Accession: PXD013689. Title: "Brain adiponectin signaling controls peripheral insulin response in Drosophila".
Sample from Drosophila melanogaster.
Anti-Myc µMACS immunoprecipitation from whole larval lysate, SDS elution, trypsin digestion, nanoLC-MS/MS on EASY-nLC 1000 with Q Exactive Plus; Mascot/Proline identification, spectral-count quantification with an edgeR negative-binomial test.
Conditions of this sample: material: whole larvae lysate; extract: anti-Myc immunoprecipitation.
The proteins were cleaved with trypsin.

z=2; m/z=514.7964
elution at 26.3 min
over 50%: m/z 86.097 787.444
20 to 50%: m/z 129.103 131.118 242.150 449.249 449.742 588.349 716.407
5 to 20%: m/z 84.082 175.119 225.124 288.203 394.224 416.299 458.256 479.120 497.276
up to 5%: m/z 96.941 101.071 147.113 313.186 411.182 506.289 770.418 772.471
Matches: {"IQAQGDKIR": 0.99}
Modified residues: none
Chemical formula: C43H77N15O14
Calculated monoisotopic mass: 1027.5774 Da
Matched intensity: 80%
Cleavages seen: 7 of 8
Measured neutral mass: 1027.578 Da
Matched peaks:
y1	175.119
y2	288.203
y3	416.299
y5	588.349
y6	716.407
y7	787.444
y7++	394.224
y8++	458.256
b2	242.150
b3	313.186
y7-NH3	770.418
y8-H2O++	449.249
y8-NH3++	449.742
b2-NH3	225.124
parent-NH3++	506.289
imm K-NH3	84.082
imm L/I	86.097
imm Q	101.071